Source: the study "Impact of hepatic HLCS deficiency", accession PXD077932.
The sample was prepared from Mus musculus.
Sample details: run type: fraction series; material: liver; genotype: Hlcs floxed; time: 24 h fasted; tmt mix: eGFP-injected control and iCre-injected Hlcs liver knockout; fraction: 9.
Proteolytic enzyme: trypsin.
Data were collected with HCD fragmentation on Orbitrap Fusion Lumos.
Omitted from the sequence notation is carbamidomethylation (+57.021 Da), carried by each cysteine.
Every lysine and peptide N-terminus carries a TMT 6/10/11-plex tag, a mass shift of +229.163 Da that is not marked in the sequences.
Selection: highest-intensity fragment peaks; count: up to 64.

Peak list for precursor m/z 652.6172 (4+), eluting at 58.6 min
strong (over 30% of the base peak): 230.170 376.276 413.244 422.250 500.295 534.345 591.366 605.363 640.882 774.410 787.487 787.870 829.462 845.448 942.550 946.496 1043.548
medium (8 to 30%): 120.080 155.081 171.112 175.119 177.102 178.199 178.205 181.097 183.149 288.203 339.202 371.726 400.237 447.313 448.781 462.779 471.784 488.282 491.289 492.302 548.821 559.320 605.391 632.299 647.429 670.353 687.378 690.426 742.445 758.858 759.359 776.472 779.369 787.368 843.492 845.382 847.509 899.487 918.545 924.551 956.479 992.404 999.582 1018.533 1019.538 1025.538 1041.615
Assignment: YVIHTVGPIAVGQPTASQAAELR
Confidence: 0.99
Modified residues: only the fixed ones; Elemental formula: C114[13C]4H192N31[15N]O34; Calculated mass: 2606.4383 Da; Cleavages seen: 18 of 22; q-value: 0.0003; Protein: ADP-ribose glycohydrolase MACROD1 (Macrod1, Q922B1); Observed mass: 2606.440 Da
Annotated peaks: 155.081 GP internal, 171.112 AV internal, 175.119 y1, 230.170 tag ion, 288.203 y2, 339.202 GPIA internal, 371.726 b4++, 413.244 b5-H2O++, 422.250 b5++, 462.779 b6-H2O++, 471.784 b6++, 488.282 y4, 491.289 b7-H2O++, 492.302 b2, 500.295 b7++, 548.821 b8++, 559.320 y5, 605.363 b9++, 605.391 b3, 640.882 b10++, 670.353 y6-NH3, 687.378 y6, 742.445 b4, 774.410 y7, 843.492 b5, 845.448 y8, 924.551 b6-H2O, 946.496 y9, 999.582 b7, 1025.538 y10-H2O, 1043.548 y10